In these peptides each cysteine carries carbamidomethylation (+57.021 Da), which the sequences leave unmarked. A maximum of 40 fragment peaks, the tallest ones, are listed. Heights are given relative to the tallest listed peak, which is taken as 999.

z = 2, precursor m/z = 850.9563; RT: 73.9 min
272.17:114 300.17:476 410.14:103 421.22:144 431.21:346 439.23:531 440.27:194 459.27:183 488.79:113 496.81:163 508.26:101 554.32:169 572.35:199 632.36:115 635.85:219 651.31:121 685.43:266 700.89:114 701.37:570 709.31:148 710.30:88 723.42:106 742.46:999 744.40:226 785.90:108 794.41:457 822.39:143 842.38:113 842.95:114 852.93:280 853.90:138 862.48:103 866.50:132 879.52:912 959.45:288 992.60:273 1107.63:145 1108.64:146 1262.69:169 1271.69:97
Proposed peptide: unidentified

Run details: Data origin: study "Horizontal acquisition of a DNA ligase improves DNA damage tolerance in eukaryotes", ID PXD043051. The sample analysed here came from Adineta vaga. Experimental condition: material: whole animal soluble protein extract. Digested with trypsin. Recorded on timsTOF Pro.